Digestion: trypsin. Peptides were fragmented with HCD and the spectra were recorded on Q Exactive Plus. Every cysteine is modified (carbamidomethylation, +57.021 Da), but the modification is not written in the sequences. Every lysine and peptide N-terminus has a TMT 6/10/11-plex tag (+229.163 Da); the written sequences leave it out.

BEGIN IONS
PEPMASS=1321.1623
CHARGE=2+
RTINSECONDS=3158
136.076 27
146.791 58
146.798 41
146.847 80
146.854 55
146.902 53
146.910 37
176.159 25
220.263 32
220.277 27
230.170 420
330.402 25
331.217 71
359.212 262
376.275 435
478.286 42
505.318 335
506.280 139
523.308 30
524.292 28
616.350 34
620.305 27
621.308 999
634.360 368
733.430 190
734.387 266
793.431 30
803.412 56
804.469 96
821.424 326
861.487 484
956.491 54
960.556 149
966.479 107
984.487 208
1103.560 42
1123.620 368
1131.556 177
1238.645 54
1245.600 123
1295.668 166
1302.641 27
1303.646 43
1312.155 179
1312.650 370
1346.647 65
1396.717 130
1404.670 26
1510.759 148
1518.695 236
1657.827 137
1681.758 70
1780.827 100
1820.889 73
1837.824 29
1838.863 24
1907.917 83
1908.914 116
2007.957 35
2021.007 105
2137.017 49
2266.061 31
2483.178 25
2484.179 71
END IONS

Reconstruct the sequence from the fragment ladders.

For the precursor at m/z 1321.1623 in charge state 2+, the neutral mass is 2640.310 Da.

Stepping through the y ions from the C-terminus, beginning from water plus a proton (19.018):
y1 376.275: +357.257 = K(+229.16)
y2 505.318: +129.043 = E
y3 634.360: +129.042 = E
y4 733.430: +99.070 = V
y5 804.469: +71.039 = A
y6 861.487: +57.018 = G
y7 960.556: +99.069 = V
y8 1123.620: +163.064 = Y
y9 1238.645: +115.025 = D
y10 1295.668: +57.023 = G
y11 1396.717: +101.049 = T
y12 1510.759: +114.042 = N
y13 1657.827: +147.068 = F
y14 1820.889: +163.062 = Y
y15 1907.917: +87.028 = S
y16 2021.007: +113.090 = L/I
From the end of the y ladder to the whole peptide (MH+): 620.31 = an unresolved gap

Series: b; read from: N-terminus; start: a proton (1.007):
b1 359.212: +358.205 = E with the terminal +229.16
b2 506.280: +147.068 = F
b3 621.308: +115.028 = D
b4 734.387: +113.079 = L/I
b5 821.424: +87.037 = S
b6 984.487: +163.063 = Y
b7 1131.556: +147.069 = F
b8 1245.600: +114.044 = N
b9 1346.647: +101.047 = T
b11 1518.695: +172.048 = a gap (could be D + G, in either order)
b12 1681.758: +163.063 = Y
b13 1780.827: +99.069 = V
b ion 2007.957: +227.130 = a gap (could be A + R, or L/I + N, or Q + V, in either order)
From: last b ion; to: whole peptide (MH+ - H2O); difference: 615.35 = an unresolved gap

The matching peptide is EFDLSYFNTGDYVGAVEEK; 2640.300 Da is its calculated mass. The masses do not tell L from I, so that choice is not read from the ladders.

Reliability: 99%
Annotation: Imm-Y (136.076) | cleaved tag (230.170) | a1 (331.217) | b1 (359.212) | y1 (376.275) | a2 (478.286) | y2 (505.318) | b2 (506.280) | y3-H2O (616.350) | b3 (621.308) | y3 (634.360) | y4 (733.430) | b4 (734.387) | a5 (793.431) | b5-H2O (803.412) | y5 (804.469) | b5 (821.424) | y6 (861.487) | a6 (956.491) | y7 (960.556) | b6-H2O (966.479) | b6 (984.487) | a7 (1103.560) | y8 (1123.620) | b7 (1131.556) | y9 (1238.645) | b8 (1245.600) | y10 (1295.668) | precursor-H2O 2+ (1312.155) | precursor-NH3 2+ (1312.650) | b9 (1346.647) | y11 (1396.717) | y12 (1510.759) | b11 (1518.695) | y13 (1657.827) | b12 (1681.758) | b13 (1780.827) | y14 (1820.889) | y15 (1907.917) | y15 isotope (1908.914) | b16 (2007.957) | y16 (2021.007)